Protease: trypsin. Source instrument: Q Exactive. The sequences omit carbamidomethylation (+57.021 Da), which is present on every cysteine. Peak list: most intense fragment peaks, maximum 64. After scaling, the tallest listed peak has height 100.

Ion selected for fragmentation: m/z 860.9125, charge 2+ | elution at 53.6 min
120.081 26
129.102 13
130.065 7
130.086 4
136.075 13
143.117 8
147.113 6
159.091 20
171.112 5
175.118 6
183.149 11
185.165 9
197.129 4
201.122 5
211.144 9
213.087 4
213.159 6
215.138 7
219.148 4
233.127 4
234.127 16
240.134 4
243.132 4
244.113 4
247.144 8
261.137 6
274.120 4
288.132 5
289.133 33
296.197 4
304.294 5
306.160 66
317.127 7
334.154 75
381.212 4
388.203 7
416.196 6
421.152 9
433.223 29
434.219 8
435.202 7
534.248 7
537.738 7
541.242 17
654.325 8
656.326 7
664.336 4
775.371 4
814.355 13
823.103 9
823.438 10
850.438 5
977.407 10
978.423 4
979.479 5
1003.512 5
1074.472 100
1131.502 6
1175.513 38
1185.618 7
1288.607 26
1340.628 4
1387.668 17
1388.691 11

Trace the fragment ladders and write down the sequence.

The neutral mass is 1719.810 Da for the 2+ precursor at m/z 860.9125.

y ladder (C-terminus first), start = water + proton (19.018):
y1 147.113: +128.095 = K
y3 381.212: +234.099 = a gap that fits A + Y, or F + S, or H + P (order open)
y4 541.242: +160.030 = C(+57.02)
y5 654.325: +113.083 = L/I
y6 814.355: +160.030 = C(+57.02)
y7 977.407: +163.052 = Y
y8 1074.472: +97.065 = P
y9 1175.513: +101.041 = T
y10 1288.607: +113.094 = L/I
y11 1387.668: +99.061 = V
Step from the last y ion to MH+: 333.15 = a gap that fits F + W (order open)

b series read N-terminus first; origin at a proton (1.007):
b2 334.154: +333.147 = a gap that fits F + W (order open)
b3 433.223: +99.069 = V

These singly charged ions give only part of the sequence: (333.147 Da)VLTPYCLC(234.099 Da)K. L = Leu or Ile.

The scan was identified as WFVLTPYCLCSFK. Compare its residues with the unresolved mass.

333.147 = WF (calculated 333.148)
234.099 = SF (calculated 234.100)
Peptide mass: 1719.815 Da (calculated).

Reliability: high
Annotated peaks:
147.113 y1
381.212 y3
541.242 y4
654.325 y5
814.355 y6
977.407 y7
1074.472 y8
537.738 y8++
1175.513 y9
1288.607 y10
1387.668 y11
334.154 b2
433.223 b3
129.102 y1-H2O
130.086 y1-NH3
306.160 a2
185.165 internal-VL-CO
197.129 internal-LT-H2O
213.159 internal-VL
215.138 internal-LT
219.148 internal-FV-CO
247.144 internal-FV
274.120 internal-CL
421.152 internal-PYC
120.081 immonium F
136.075 immonium Y
159.091 immonium W